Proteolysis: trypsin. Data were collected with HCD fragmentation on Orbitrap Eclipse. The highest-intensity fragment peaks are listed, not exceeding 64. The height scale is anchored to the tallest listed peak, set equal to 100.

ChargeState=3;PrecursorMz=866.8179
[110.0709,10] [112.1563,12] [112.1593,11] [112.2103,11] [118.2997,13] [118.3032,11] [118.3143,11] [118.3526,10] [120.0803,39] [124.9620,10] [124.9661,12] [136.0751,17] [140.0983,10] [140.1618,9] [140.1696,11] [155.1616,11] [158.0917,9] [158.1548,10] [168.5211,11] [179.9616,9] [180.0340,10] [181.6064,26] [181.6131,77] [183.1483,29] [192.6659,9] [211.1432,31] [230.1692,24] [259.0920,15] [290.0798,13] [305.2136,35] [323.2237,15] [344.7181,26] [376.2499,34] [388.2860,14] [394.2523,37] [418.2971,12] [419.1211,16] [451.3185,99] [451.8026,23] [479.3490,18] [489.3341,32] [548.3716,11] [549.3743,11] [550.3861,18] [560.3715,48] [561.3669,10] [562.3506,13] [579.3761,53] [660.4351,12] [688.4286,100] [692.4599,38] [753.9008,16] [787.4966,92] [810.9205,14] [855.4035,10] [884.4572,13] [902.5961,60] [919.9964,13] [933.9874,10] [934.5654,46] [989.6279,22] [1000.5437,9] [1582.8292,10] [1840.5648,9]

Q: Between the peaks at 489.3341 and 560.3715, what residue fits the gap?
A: With a residue mass of 71.0371, alanine (A) matches the gap of 71.0374.

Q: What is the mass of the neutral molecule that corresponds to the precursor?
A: That works out to 2597.432 Da: (m/z − 1.00728) × 3.

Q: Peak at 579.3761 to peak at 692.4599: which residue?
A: The match is leucine or isoleucine (L/I): gap 113.0838, residue mass 113.0841.

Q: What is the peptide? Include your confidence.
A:
* (+304.21)-ALAQVFC(+57.02)EESGLSPLLQK(+304.21) | very strong

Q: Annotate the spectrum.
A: 120.0803 [imm(F)], 183.1483 [int(PL-CO)], 211.1432 [int(PL)], 259.0920 [int(EE)], 290.0798 [int(C(+57.02)E)], 305.2136 [intact tag], 376.2499 [b1], 419.1211 [int(C(+57.02)EE)], 451.3185 [y1], 451.8026 [y5^2+], 489.3341 [b2], 560.3715 [b3], 561.3669 [y2-H2O], 562.3506 [y2-NH3], 579.3761 [y2], 660.4351 [a4], 688.4286 [b4], 692.4599 [y3], 787.4966 [b5], 902.5961 [y5], 934.5654 [b6], 989.6279 [y6]